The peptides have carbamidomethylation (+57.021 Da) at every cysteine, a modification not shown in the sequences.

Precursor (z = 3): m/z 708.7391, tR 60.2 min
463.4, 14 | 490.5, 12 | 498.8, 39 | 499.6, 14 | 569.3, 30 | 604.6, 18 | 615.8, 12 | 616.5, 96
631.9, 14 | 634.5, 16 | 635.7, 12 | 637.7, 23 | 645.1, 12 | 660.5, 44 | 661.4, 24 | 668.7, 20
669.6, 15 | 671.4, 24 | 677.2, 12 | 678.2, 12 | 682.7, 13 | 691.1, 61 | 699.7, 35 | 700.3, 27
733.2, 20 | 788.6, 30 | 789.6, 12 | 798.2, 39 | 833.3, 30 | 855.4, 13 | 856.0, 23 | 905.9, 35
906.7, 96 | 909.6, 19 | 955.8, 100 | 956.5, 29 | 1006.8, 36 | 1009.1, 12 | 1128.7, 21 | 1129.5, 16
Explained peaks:
mz,ion
463.4,y8 2+
498.8,y9 2+ or y13 3+
604.6,y16 3+
634.5,y11 2+
637.7,y17 3+
660.5,y6
661.4,y6 M+1
671.4,y18 3+
691.1,y12 2+
733.2,b13 2+
788.6,y7
789.6,y7 M+1
798.2,y14 2+
833.3,b15 2+
855.4,y15 2+
905.9,y16 2+
955.8,y17 2+
1128.7,b10
1129.5,b10 M+1
Call: ITVTDTILRDAHQSLIATR
Confidence: 0.99
Chemical formula: C91H158N28O30
Theoretical neutral mass: 2123.1699 Da
Precursor error: +12.0 ppm
Explained intensity: 51%
Backbone bonds with an ion: 12 of 18
Precursor neutral mass: 2123.195 Da
Residues the ladder does not order: T6-I7, R9-D10, S14-L15, I16-R19

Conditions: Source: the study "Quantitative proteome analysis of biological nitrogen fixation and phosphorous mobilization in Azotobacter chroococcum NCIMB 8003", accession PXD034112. The sample: organism: Azotobacter chroococcum; strain: NCIMB 8003; material: cells. Protein digestion was performed with trypsin. The peptide ions were fragmented by CID; the mass spectrometer was Orbitrap Fusion. Expect fragment mass errors of up to 0.5 m/z.